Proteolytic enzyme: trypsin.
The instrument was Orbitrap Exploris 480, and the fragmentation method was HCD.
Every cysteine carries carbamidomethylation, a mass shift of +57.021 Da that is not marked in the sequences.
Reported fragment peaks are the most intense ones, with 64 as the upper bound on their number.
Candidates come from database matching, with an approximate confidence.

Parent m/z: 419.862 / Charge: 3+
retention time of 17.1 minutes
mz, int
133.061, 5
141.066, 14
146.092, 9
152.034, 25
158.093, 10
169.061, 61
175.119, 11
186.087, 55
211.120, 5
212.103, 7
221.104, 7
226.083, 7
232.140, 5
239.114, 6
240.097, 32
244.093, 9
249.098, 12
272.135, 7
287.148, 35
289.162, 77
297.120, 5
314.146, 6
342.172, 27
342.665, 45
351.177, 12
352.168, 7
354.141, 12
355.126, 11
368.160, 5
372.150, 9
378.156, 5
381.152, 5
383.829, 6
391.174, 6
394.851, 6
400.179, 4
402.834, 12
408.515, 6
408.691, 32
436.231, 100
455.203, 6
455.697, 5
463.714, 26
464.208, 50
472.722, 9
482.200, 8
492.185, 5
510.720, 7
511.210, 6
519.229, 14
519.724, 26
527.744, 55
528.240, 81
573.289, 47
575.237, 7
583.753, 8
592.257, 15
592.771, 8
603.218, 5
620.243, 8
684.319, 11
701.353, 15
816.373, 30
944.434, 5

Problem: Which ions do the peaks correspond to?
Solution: y1 (175.119), y2 (232.140), y3 (289.162), y4 (436.231), y5 (573.289), y5++ (287.148), y6 (701.353), y6++ (351.177), y7 (816.373), y7++ (408.691), y8 (944.434), y8++ (472.722), b2 (186.087), b3 (314.146), y3-NH3 (272.135), y6-NH3 (684.319), y6-NH3++ (342.665), y7-NH3++ (400.179), y8-H2O++ (463.714), y8-NH3++ (464.208), y9-H2O++ (527.744), y9-NH3++ (528.240), b2-NH3 (169.061), b3-NH3 (297.120), a2 (158.093), QD internal (244.093), QQD internal (372.150), DQH internal (381.152)

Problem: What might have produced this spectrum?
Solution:
- GQQQDQHFGGR | 99%